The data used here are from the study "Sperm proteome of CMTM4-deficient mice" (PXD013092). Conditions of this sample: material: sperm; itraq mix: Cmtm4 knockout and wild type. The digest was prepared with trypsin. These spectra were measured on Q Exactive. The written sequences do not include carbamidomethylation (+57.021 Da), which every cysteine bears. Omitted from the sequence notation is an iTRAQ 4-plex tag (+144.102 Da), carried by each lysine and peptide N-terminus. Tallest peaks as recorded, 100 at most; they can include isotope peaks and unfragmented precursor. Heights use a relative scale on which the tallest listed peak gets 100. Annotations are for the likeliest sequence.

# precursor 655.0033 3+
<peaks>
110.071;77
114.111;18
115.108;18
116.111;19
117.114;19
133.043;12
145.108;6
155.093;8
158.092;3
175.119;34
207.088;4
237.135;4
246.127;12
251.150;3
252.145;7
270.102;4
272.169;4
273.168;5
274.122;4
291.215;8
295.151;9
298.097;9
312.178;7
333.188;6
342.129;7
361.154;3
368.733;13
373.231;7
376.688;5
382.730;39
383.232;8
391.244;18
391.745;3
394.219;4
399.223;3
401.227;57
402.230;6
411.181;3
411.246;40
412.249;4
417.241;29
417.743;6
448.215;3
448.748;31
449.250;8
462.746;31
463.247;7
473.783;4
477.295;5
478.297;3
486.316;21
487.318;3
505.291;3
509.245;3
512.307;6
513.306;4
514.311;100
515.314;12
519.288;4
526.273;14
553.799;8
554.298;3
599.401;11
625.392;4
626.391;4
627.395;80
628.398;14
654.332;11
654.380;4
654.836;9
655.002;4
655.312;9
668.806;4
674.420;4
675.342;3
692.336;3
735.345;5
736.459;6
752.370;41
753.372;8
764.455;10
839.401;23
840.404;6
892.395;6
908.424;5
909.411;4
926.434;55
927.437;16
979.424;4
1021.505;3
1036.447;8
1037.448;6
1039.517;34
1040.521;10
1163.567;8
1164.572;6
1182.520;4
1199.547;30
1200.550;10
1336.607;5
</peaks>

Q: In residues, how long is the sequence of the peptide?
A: The peptide is 16 residues long.

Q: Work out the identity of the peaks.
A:
175.119,y1 +R
312.178,y2 +H
411.246,y3 +V
526.273,y4 +D
752.370,y6 +PE
376.688,y6++
839.401,y7 +S
926.434,y8 +S
1039.517,y9 +L
1199.547,y10 +C
1336.607,y11 +H
668.806,y11++
273.168,b2 +GA
401.227,b3 +Q
514.311,b4 +L
627.395,b5 +L
764.455,b6 +H
382.730,b6++
462.746,b7++ +C
519.288,b8++ +L
158.092,y1-NH3
295.151,y2-NH3
394.219,y3-NH3
509.245,y4-NH3
735.345,y6-NH3
908.424,y8-H2O
909.411,y8-NH3
1021.505,y9-H2O
1182.520,y10-NH3
553.799,b9-H2O++
373.231,a3
486.316,a4
599.401,a5
736.459,a6
655.002,prec+++
237.135,internal-VH
246.127,internal-CL-CO
251.150,internal-LH
270.102,internal-HC-CO
274.122,internal-CL
298.097,internal-HC
342.129,internal-PED
361.154,internal-CLS
411.181,internal-LHC
110.071,immonium H
133.043,immonium C(cam)
145.108,tag ion
114.111,reporter ion
115.108,reporter ion
116.111,reporter ion
117.114,reporter ion
383.232,b6++ iso1
402.230,b3 iso1
412.249,y3 iso1
463.247,b7++ iso1
487.318,a4 iso1
515.314,b4 iso1
554.298,b9-H2O++ iso1
628.398,b5 iso1
753.372,y6 iso1
840.404,y7 iso1
927.437,y8 iso1
1040.521,y9 iso1
1200.550,y10 iso1

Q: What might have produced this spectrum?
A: GAQLLHCLSSPEDVHR (99%)

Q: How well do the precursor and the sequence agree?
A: The mass error is +0.9 ppm, as the calculated m/z is 655.0027.